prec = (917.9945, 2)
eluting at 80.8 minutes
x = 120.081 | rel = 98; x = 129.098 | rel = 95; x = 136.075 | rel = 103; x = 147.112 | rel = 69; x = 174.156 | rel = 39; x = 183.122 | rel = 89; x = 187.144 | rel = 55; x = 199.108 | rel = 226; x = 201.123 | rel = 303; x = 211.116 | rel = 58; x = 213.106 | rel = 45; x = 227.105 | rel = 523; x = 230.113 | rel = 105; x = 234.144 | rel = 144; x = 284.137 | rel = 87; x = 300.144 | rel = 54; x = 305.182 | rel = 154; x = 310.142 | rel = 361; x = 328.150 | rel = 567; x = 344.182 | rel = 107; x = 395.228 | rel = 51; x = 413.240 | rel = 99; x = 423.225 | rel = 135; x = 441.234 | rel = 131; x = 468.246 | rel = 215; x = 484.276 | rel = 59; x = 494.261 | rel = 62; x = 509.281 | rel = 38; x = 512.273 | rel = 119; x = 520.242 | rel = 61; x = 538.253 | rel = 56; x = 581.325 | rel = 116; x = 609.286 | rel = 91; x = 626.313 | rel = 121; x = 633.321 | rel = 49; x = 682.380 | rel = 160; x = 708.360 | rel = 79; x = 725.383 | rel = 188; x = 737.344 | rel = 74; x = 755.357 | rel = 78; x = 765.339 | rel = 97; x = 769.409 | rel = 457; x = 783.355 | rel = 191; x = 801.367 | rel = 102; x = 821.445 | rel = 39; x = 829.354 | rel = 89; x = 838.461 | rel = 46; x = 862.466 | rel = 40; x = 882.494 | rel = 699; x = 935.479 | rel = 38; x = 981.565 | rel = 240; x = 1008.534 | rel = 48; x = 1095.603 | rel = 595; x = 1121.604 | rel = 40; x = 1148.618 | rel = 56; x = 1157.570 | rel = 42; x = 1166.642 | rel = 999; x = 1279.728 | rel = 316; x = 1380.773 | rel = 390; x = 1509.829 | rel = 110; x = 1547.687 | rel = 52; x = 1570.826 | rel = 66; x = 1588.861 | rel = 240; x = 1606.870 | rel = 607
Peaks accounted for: 147.112 = y(1); 234.144 = y(2); 305.182 = y(3); 468.246 = y(4); 581.325 = y(5); 682.380 = y(6); 769.409 = y(7); 882.494 = y(8); 981.565 = y(9); 1095.603 = y(10); 1166.642 = y(11); 1279.728 = y(12); 1380.773 = y(13); 1509.829 = y(14); 1606.870 = y(15); 1588.861 = y(15)-H2O; 538.253 = b(5)-H2O; 935.479 = b(9)-H2O; 201.123 = a(2); 199.108 = PE-CO internal; 227.105 = PE internal; 310.142 = PET-H2O internal; 328.150 = PET internal; 344.182 = ETI internal; 441.234 = PETI internal; 512.273 = PETIA internal; 626.313 = PETIAN internal; 136.075 = imm. Y
Sequences that fit: {"EVPETIANVISTLYASK": 0.99}
Mods: none | Mass error: +1.1 ppm | Bonds covered: 15 of 16 | Measured neutral mass: 1833.974 Da | Order not fixed by the main ion series: E1-V2

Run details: Peptides were produced with trypsin as the protease.